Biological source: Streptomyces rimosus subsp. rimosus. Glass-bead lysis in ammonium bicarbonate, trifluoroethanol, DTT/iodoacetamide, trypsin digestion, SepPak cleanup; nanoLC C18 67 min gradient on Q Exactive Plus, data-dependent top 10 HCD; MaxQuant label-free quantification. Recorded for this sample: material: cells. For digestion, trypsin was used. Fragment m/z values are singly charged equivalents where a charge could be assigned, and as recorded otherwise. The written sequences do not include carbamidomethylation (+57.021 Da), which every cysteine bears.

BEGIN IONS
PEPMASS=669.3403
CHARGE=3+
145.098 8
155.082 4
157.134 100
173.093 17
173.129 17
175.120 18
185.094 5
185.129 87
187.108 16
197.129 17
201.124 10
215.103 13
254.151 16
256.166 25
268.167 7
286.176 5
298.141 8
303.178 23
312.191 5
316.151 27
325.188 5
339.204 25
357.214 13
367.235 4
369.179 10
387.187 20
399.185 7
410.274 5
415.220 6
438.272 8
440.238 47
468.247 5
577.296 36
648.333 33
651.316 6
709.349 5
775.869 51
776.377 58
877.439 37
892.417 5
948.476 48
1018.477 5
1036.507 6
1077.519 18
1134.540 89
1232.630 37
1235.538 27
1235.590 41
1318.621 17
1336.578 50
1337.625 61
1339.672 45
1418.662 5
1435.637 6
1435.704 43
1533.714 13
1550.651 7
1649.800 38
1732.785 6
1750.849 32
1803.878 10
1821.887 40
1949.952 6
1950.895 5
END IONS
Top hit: ALATVDVTTGEATQAHHQR 99%
PTMs: none
Chemical formula: C83H136N28O30
Explained intensity: 76%
Protein's organism: Streptomyces rimosus
Annotated peaks: 145.098 is int(AT-CO) | 155.082 is int(AT-H2O) | 157.134 is a2 | 173.093 is int(AT) | 173.129 is int(TV-CO) | 175.120 is y1 | 185.129 is b2 | 187.108 is int(VD-CO) | 201.124 is int(TV) | 215.103 is int(VD) | 256.166 is b3 | 268.167 is int(LAT-H2O) | 286.176 is int(LAT) | 298.141 is int(TVD-H2O) | 303.178 is y2 | 316.151 is int(TVD) | 339.204 is b4-H2O | 357.214 is b4 | 387.187 is int(ATVD) | 415.220 is int(TVDV) | 438.272 is b5-H2O | 440.238 is y3 | 577.296 is y4 | 648.333 is y5 | 709.349 is y13-H2O²⁺ | 775.869 is y14²⁺ | 776.377 is y14²⁺ M+1 | 877.439 is y7 | 948.476 is y8 | 1077.519 is y9 | 1134.540 is y10 | 1235.590 is y11 | 1318.621 is y12-H2O | 1435.704 is y13 | 1533.714 is y14-NH3 | 1649.800 is y15 | 1750.849 is y16 | 1803.878 is y17-H2O | 1821.887 is y17